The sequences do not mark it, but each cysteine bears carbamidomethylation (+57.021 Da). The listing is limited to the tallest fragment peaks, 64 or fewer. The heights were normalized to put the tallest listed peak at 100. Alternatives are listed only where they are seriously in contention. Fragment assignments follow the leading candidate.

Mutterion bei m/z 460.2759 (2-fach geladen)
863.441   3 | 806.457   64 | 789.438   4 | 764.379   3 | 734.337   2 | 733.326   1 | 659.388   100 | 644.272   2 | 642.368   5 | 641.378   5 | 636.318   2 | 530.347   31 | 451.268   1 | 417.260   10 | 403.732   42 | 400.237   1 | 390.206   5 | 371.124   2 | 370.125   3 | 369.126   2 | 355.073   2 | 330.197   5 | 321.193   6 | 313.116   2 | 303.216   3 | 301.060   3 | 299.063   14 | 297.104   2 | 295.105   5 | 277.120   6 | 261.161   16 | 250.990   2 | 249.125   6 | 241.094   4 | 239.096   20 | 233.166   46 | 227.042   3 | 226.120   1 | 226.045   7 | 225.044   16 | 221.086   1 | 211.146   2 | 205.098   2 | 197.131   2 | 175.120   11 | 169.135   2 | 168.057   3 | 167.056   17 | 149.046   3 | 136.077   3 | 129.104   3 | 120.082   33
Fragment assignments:
175.120  y1+
303.216  y2+
417.260  y3+
530.347  y4+
659.388  y5+
330.197  y5++
806.457  y6+
403.732  y6++
261.161  b2+
390.206  b3+
400.237  y3-NH3+
641.378  y5-H2O+
321.193  y5-H2O++
789.438  y6-NH3+
233.166  a2+
451.268  prec-H2O++
249.125  internal FE-CO
277.120  internal FE
120.082  imm. F
Interpretation: IFELNKR
Est. probability: 0.99
Chemical formula: C42H70N12O11
Explained intensity: 73%
Backbone bonds with an ion: 6 of 6
Protein: LIM domain-binding protein 1 (LDB1, Q86U70)
Location: 71-77
Measured neutral mass: 918.537 Da

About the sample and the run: The sample comes from Homo sapiens. Protein digestion was performed with trypsin. The method of fragmentation was HCD.